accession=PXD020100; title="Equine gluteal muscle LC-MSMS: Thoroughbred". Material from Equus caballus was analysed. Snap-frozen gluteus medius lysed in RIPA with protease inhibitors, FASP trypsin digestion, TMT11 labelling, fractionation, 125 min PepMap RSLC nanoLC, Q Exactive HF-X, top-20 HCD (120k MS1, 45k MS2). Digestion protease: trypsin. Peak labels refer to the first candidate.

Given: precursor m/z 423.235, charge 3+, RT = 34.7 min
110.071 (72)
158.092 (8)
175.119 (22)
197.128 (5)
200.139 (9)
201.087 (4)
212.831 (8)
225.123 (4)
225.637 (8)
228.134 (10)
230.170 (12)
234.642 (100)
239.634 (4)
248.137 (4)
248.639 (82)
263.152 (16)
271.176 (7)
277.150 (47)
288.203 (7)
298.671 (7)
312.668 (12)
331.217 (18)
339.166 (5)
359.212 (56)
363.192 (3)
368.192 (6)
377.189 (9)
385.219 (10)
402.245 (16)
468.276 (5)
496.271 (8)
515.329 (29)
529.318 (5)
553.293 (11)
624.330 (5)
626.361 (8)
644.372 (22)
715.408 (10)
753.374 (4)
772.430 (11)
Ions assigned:
m/z 110.071: imm(H)
m/z 158.092: y1-NH3
m/z 175.119: y1
m/z 200.139: int. LN-CO
m/z 201.087: int. AE
m/z 228.134: int. LN
m/z 230.170: intact tag
m/z 239.634: b2-H2O²⁺
m/z 248.639: b2²⁺
m/z 271.176: y2-NH3
m/z 277.150: b3²⁺
m/z 288.203: y2
m/z 312.668: b4²⁺
m/z 331.217: a1
m/z 359.212: b1
m/z 377.189: b5²⁺
m/z 385.219: y3-NH3
m/z 402.245: y3
m/z 468.276: a2
m/z 496.271: b2
m/z 515.329: y4
m/z 553.293: b3
m/z 624.330: b4
m/z 626.361: y5-H2O
m/z 644.372: y5
m/z 715.408: y6
m/z 753.374: b5
m/z 772.430: y7
Proposed sequence: (tmt)-EHGAELNLR
Est. probability: 0.99
Chemical formula: C51[13C]4H91N16[15N]O17
Theoretical neutral mass: 1266.6883 Da
Share of listed intensity explained: 75%
Cleavages seen: 8 of 8
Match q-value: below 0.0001
Source protein: Glucose-6-phosphate isomerase (GPI, A0A9L0SXU9)
Protein positions: 107-115
Organism: Equus caballus
Observed mass: 1266.683 Da
Residues whose order the peaks leave open: none